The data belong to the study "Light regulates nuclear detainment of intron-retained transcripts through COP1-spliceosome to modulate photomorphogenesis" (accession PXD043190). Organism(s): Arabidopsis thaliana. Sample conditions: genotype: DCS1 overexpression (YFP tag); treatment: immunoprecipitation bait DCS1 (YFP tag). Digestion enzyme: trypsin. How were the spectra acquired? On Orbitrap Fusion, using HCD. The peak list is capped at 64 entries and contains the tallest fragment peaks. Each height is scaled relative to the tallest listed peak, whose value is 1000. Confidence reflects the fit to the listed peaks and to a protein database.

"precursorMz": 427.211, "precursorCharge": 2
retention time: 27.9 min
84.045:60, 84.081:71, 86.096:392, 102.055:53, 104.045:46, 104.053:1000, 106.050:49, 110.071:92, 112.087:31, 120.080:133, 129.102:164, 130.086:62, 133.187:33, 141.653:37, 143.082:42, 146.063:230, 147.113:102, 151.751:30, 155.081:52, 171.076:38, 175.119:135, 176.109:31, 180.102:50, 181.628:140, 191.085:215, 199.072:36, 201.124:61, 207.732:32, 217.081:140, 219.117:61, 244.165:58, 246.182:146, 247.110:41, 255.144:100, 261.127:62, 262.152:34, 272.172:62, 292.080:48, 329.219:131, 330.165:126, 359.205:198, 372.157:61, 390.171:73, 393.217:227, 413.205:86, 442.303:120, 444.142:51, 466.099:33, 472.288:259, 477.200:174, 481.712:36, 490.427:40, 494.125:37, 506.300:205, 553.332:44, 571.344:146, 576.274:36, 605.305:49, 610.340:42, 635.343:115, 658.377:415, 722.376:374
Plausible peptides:
- MSEIM[+15.9949]VK (0.99)
Modified residues: oxidation on M5
Backbone bonds with an ion: 6 of 6
Measured neutral mass: 852.407 Da
Order not fixed by the main ion series: none
Explained peaks: 84.045 -> immonium E-18, 84.081 -> immonium K-17, 86.096 -> immonium L/I, 102.055 -> immonium E, 104.053 -> immonium M, 129.102 -> y1-18, 130.086 -> y1-17, 147.113 -> y1, 191.085 -> a2, 246.182 -> y2, 329.219 -> y3-64, 330.165 -> int(SEI), 372.157 -> int(EIM[+15.9949]-18), 390.171 -> int(EIM[+15.9949]), 393.217 -> y3, 442.303 -> y4-64, 477.200 -> int(SEIM[+15.9949]), 506.300 -> y4, 571.344 -> y5-64, 635.343 -> y5, 658.377 -> y6-64, 722.376 -> y6